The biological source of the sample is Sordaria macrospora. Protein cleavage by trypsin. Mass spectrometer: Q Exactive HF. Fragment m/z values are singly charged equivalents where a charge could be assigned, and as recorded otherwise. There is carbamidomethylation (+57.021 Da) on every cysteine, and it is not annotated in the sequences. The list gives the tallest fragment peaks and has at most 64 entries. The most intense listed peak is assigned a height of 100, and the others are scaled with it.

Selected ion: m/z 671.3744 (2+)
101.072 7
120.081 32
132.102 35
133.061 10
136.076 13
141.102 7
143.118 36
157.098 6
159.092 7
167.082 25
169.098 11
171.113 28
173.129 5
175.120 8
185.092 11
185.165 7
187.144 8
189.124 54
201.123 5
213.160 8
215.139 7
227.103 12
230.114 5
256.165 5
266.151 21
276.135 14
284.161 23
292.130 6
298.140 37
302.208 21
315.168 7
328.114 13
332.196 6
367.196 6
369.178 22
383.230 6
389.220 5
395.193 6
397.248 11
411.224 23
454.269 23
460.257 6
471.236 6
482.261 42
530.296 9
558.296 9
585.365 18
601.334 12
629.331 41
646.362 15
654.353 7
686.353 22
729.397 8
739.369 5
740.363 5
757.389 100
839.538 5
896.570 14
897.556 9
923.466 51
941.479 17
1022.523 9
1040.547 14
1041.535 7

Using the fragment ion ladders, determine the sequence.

Since the precursor at m/z 671.3744 has charge 2+, its neutral mass is 1340.734 Da.

The y ions, taken from the C-terminus, build up from water plus a proton (19.018):
y1 132.102: +113.084 = L/I
y2 189.124: +57.022 = G
y3 302.208: +113.084 = L/I
y? 585.365: +283.157 = a stretch that the mass alone does not identify
Mass difference, last y ion to MH+: 756.38 = a stretch that the mass alone does not identify

Take a proton (1.007) as the start and read the b series from the N-terminus:
b2 169.098: +168.091 = a mass that would fit A + P
b3 298.140: +129.042 = E
b4 369.178: +71.038 = A
b5 482.261: +113.083 = L/I
b6 629.331: +147.070 = F
b7 757.389: +128.058 = Q
b9 941.479: +184.090 = a mass that would fit P + S
b10 1040.547: +99.068 = V
End of the b ladder to MH+ - H2O: 283.18 = a stretch that the mass alone does not identify

So far the sequence reads <168.091>EALFQ<184.090>VLGL, with masses in place of the unread parts. Mass does not tell L from I, so L stands for either.

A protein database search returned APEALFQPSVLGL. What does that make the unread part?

The gap of 168.091 is AP, calculated 168.090.
The gap of 184.090 is PS, calculated 184.085.
Its calculated mass is 1340.734 Da, and the precursor gives 1340.734.

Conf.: near certain
Peak assignments: y1 = 132.102; y2 = 189.124; y3 = 302.208; y6 = 585.365; b2 = 169.098; b3 = 298.140; b4 = 369.178; b5 = 482.261; b6 = 629.331; b7 = 757.389; b9 = 941.479; b10 = 1040.547; y2-H2O = 171.113; b7-NH3 = 740.363; b9-H2O = 923.466; a2 = 141.102; a5 = 454.269; a6 = 601.334; a7 = 729.397; int. PS-CO = 157.098; int. PS-H2O = 167.082; int. PS = 185.092; int. VL-CO = 185.165; int. VL = 213.160; int. PE = 227.103; int. PSV-H2O = 266.151; int. FQ = 276.135; int. PSV = 284.161; int. ALF = 332.196; int. LFQ = 389.220; int. PSVL = 397.248; int. PEAL = 411.224; int. ALFQ = 460.257; int. PEALF = 558.296; int. PEALFQ = 686.353; imm. Q = 101.072; imm. F = 120.081